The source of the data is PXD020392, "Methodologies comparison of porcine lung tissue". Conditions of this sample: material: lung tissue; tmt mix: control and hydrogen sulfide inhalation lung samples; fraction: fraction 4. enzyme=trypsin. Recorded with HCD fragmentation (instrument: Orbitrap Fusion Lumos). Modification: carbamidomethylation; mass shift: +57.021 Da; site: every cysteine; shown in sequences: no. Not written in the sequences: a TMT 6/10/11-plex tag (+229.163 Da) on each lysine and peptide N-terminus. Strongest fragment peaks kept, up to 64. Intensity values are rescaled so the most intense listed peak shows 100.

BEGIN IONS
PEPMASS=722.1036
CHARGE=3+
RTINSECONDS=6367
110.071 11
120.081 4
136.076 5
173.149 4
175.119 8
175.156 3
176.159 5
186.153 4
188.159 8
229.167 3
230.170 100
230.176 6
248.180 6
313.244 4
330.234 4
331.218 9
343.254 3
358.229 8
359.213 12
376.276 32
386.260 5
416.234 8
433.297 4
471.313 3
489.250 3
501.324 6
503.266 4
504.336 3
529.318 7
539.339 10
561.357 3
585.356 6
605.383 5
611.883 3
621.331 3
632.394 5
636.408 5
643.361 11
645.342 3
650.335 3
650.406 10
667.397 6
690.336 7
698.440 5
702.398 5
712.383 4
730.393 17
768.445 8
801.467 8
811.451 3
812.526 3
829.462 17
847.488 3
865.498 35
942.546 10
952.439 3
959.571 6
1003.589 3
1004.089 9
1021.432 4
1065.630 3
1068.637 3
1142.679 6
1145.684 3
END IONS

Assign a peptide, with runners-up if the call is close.
EGLNSVIKPTQYK
Confidence in the match: confident

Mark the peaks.
m/z 136.08: immonium Y
m/z 230.17: cleaved tag
m/z 331.22: a1
m/z 359.21: b1
m/z 376.28: y1
m/z 416.23: b2
m/z 501.32: a3
m/z 529.32: b3
m/z 539.34: y2
m/z 611.88: y6++
m/z 643.36: b4
m/z 650.41: b8++
m/z 667.40: y3
m/z 702.40: a5
m/z 712.38: b5-H2O
m/z 730.39: b5
m/z 768.45: y4
m/z 801.47: a6
m/z 811.45: b6-H2O
m/z 829.46: b6
m/z 847.49: y5-H2O
m/z 865.50: y5
m/z 942.55: b7